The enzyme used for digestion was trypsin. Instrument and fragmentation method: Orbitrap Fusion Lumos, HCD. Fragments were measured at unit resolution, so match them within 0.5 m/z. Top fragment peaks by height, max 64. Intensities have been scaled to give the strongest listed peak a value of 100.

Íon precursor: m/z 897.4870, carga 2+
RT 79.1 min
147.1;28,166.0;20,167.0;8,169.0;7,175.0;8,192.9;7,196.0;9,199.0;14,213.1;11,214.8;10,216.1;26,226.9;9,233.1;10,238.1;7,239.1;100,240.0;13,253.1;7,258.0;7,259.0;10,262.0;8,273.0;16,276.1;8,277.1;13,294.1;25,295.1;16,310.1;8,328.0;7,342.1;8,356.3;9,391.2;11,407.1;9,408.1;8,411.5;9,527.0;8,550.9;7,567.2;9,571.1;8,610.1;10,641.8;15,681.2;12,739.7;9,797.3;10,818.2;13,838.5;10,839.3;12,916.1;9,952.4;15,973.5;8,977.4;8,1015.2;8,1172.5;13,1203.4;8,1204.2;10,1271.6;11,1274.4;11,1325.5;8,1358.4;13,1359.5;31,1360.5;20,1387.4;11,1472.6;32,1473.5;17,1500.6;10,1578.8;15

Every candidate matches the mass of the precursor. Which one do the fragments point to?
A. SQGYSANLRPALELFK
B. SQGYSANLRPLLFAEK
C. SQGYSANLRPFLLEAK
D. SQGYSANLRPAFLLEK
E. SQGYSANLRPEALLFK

Choice E (SQGYSANLRPEALLFK).

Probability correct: 99%
Assigned peaks:
147.1 → y1+
199.0 → b2-NH3+
216.1 → b2+
273.0 → b3+
276.1 → y2-H2O+
277.1 → y2-NH3+
294.1 → y2+
407.1 → y3+
973.5 → y8+
977.4 → b9+
1203.4 → b11+
1271.6 → y11+
1274.4 → b12+
1359.5 → a13+
1387.4 → b13+
1472.6 → a14+
1500.6 → b14+
1578.8 → y14+